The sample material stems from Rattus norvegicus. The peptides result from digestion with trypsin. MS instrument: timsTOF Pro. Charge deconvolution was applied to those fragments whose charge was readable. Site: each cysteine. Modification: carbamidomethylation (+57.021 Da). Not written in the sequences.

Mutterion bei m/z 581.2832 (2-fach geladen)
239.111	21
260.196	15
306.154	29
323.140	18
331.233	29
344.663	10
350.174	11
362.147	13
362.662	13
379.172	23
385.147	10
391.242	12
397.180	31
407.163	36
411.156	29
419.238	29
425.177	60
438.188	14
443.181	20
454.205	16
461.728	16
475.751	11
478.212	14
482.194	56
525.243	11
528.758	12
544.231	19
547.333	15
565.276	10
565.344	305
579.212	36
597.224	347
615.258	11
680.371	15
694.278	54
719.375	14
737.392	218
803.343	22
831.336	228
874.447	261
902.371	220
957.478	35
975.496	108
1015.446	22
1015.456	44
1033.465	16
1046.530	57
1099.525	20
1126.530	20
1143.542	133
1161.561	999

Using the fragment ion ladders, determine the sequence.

For precursor m/z 581.2832 and charge 2+: neutral mass 1160.552 Da.

y fragments, read from the C-terminus, starting with one water and one proton (19.018):
y2 260.196: +241.178 = a gap that fits K + L/I (order open)
y3 331.233: +71.037 = A
y5 565.344: +234.111 = a gap that fits A + Y, or F + S, or H + P (order open)
y6 680.371: +115.027 = D
y7 737.392: +57.021 = G
y8 874.447: +137.055 = H
y9 975.496: +101.049 = T
y10 1046.530: +71.034 = A
Going from the last y ion to the whole peptide (MH+): 115.03 = D

We read the b series from the N-terminus, starting from a proton (1.007):
b(n) 425.177: +424.170 = residues not identified by this step
b(n) 482.194: +57.017 = G
b(n) 597.224: +115.030 = D
b(n) 694.278: +97.054 = P
b(n) 831.336: +137.058 = H
b(n) 902.371: +71.035 = A
b(n) 1015.456: +113.085 = L/I
MH+ less water exceeds the last b ion by 128.09, corresponding to K

Calculated mass 1160.557 Da; matched peptide DATHGDPHALK. The ladders do not distinguish L from I.

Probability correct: 99%
Interpreted peaks:
260.196: y2
331.233: y3
565.344: y5
680.371: y6
737.392: y7
874.447: y8
975.496: y9
1046.530: y10
425.177: b4
482.194: b5
597.224: b6
694.278: b7
831.336: b8
902.371: b9
1015.456: b10
719.375: y7-18
407.163: b4-18
579.212: b6-18
397.180: a4
454.205: a5
803.343: a8
1161.561: parent
306.154: internal-PHA
419.238: internal-PHAL